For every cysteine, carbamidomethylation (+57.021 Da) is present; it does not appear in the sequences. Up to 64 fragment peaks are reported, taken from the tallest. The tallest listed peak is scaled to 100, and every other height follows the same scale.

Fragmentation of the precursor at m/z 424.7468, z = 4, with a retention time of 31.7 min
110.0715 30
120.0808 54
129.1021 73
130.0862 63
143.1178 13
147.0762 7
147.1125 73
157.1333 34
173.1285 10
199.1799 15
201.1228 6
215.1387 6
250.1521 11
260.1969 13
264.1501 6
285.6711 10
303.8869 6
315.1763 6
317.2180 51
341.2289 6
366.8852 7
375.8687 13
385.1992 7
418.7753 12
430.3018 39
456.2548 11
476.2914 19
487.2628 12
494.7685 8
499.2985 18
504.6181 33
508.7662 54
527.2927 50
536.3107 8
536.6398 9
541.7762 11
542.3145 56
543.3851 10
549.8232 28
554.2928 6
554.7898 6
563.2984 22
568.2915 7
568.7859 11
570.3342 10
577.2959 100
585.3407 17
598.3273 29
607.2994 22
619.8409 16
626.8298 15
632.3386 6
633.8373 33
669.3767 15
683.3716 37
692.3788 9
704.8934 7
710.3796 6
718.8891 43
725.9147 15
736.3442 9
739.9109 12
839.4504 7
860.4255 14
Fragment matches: 147.1125 [y1 +K], 260.1969 [y2 +L], 317.2180 [y3 +G], 430.3018 [y4 +L], 543.3851 [y5 +L], 418.7753 [y7++ +RH], 476.2914 [y8++ +D], 549.8232 [y9++ +F], 366.8852 [y9+++], 585.3407 [y10++ +A], 504.6181 [y13+++ +RGE], 542.3145 [y14+++ +I], 341.2289 [b3 +AIR], 527.2927 [b5 +GE], 264.1501 [b5++], 598.3273 [b6 +A], 860.4255 [b8 +FD], 508.7662 [b9++ +R], 577.2959 [b10++ +H], 385.1992 [b10+++], 633.8373 [b11++ +L], 718.8891 [b13++ +LG], 129.1021 [y1-H2O], 130.0862 [y1-NH3], 568.2915 [b10-H2O++], 568.7859 [b10-NH3++], 710.3796 [b13-NH3++], 157.1333 [a2], 499.2985 [a5], 570.3342 [a6], 456.2548 [int. IRGE], 110.0715 [imm. H], 120.0808 [imm. F]
Likeliest peptide: AIRGEAFDRHLLGLK (0.99)
Chemical formula: C76H126N24O20
Monoisotopic mass: 1694.9580 Da
Backbone bonds with an ion: 13 of 14
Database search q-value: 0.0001
Protein match: Carnitine O-acetyltransferase (CRAT, P43155)
Location: 510-524
Organism: Homo sapiens
Observed mass: 1694.958 Da
Order not shown by the fragments: G4-E5

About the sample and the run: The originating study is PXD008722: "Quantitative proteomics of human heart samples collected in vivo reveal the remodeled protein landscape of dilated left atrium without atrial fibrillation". The sample originates from Homo sapiens. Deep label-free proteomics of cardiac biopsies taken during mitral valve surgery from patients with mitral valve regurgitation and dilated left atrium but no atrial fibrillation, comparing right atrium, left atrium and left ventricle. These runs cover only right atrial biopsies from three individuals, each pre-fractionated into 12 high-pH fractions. Conditions of this sample: material: right atrium biopsy; clinical group: mitral valve regurgitation; fraction: 5. Digestion protease: trypsin. Instrument: Q Exactive (fragmentation by HCD).